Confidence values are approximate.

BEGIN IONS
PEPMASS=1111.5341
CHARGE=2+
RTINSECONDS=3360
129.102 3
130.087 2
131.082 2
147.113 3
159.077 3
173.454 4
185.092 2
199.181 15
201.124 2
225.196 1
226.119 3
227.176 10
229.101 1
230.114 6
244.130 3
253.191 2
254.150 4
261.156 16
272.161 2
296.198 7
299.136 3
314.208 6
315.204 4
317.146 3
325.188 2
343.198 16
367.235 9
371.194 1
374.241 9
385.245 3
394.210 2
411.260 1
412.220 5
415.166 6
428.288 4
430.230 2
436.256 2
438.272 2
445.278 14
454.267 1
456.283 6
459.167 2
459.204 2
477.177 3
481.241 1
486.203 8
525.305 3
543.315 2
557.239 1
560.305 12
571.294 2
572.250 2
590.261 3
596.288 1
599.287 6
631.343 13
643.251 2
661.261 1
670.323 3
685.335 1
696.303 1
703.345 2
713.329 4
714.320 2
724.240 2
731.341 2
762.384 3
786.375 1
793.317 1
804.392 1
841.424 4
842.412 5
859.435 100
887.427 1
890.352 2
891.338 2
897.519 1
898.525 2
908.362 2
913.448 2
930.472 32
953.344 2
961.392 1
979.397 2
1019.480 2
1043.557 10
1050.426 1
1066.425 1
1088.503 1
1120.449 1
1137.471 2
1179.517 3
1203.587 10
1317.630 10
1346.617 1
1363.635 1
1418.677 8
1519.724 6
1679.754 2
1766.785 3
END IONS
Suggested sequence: IISAASC(+57.02)TTNC(+57.02)LAPMADALNK
P(correct): 99%
Molecular formula: C91H156N26O32S3 | Precursor error: -0.2 ppm | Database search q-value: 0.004 | Neutral mass: 2221.054 Da | Specificity: one end was not made by the enzyme
Fragment matches: y1-H2O (129.102); y1-NH3 (130.087); internal-SA-CO (131.082); y1 (147.113); internal-SA (159.077); a2 (199.181); internal-IS (201.124); b2 (227.176); internal-PM (229.101); internal-SAA (230.114); y2-NH3 (244.130); internal-ISA-H2O (254.150); y2 (261.156); internal-ISA (272.161); b3-H2O (296.198); internal-TTN-H2O (299.136); b3 (314.208); internal-TTN (317.146); internal-ISAA (343.198); b4-H2O (367.235); internal-ADAL (371.194); y3 (374.241); b4 (385.245); internal-PMAD (415.166); a5 (428.288); b5-H2O (438.272); y4 (445.278); b5 (456.283); internal-NC(+57.02)LA (459.204); internal-C(+57.02)TTN (477.177); internal-PMADA (486.203); b6-H2O (525.305); b6 (543.315); y5 (560.305); internal-PMADAL (599.287); y6 (631.343); b7-H2O (685.335); b7 (703.345); y7 (762.384); b8-H2O (786.375); b8 (804.392); y8-H2O (841.424); y8-NH3 (842.412); y8 (859.435); b9-H2O (887.427); y9-NH3 (913.448); y9 (930.472); b10 (1019.480); y10 (1043.557); b11 (1179.517); y11 (1203.587); y12 (1317.630); b13-NH3 (1346.617); b13 (1363.635); y13 (1418.677); y14 (1519.724); y15 (1679.754); y16 (1766.785)

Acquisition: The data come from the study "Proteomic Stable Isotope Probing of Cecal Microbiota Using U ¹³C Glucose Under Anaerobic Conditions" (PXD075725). Conditions of this sample: organism: mouse cecal microbiota; treatment: 100% U-13C glucose labelling; medium: deoxygenated M9 medium with 0.3 g/L sodium thioglycolate; setting: anaerobic incubation. Peptides were generated by digestion with trypsin. How were the spectra acquired? On Orbitrap Fusion Lumos, using HCD.